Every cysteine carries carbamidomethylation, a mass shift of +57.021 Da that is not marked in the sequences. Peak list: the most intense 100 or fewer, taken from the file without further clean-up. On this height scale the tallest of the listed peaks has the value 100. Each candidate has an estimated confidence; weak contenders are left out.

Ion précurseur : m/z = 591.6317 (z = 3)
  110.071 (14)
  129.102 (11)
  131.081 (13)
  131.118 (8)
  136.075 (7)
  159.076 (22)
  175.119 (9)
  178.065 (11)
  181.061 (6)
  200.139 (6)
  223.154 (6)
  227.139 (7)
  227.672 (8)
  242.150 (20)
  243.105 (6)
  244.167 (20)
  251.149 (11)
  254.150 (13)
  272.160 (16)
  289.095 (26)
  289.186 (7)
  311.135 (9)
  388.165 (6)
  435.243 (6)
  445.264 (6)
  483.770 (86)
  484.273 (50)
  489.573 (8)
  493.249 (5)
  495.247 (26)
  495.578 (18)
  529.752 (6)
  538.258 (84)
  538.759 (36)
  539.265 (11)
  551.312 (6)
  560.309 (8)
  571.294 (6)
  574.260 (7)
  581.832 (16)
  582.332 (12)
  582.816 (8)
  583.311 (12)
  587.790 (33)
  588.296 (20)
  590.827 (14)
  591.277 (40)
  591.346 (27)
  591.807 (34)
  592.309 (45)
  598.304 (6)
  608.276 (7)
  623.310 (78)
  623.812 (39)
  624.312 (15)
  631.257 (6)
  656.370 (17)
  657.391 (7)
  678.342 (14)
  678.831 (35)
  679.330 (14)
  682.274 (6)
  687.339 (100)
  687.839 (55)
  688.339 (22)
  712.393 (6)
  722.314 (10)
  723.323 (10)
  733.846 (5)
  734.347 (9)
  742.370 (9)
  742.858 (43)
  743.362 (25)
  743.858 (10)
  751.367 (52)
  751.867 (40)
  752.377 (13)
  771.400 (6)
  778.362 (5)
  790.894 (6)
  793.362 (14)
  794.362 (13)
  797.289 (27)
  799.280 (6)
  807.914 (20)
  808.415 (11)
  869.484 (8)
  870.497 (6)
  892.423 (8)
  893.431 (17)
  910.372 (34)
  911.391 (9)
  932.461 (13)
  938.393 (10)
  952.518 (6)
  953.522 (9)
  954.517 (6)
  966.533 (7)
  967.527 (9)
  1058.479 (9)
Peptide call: SALQQAVPTESTDNRR
Probability correct: 99%
Mods: none; Calculated mass: 1771.8813 Da; Precursor error: -4.5 ppm; Matched intensity: 51%; Protein match: Eukaryotic translation initiation factor 4 gamma 1 (EIF4G1, Q04637); Measured neutral mass: 1771.873 Da; Specificity: one end was not made by the enzyme
Identified fragments:
131.081 a2
159.076 b2
175.119 y1
242.150 int LQ
244.167 a3
254.150 b3-H2O
272.160 b3
445.264 y3
529.752 y9-NH3++
538.258 y9++
538.759 y9++ iso1
539.265 y9++ iso2
587.790 y10++
588.296 y10++ iso1
623.310 y11++
623.812 y11++ iso1
624.312 y11++ iso2
631.257 int PTESTD
678.342 y12-H2O++
678.831 y12-NH3++
679.330 y12-NH3++ iso1
687.339 y12++
687.839 y12++ iso1
688.339 y12++ iso2
742.370 y13-H2O++
742.858 y13-NH3++
743.362 y13-NH3++ iso1
743.858 y13-NH3++ iso2
751.367 y13++
751.867 y13++ iso1
790.894 b15-H2O++
807.914 y14++
808.415 y14++ iso1
1058.479 y9-NH3

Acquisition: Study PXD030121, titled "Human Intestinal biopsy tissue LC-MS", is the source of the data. The sample material stems from Homo sapiens. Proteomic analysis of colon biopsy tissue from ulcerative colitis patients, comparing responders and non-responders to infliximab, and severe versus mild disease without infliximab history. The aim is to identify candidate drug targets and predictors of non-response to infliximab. The sample: material: colon biopsy tissue; clinical group: severe ulcerative colitis; treatment: none (no infliximab history). Proteolytic enzyme: trypsin. Mass spectrometer Orbitrap Exploris 480, fragmentation HCD.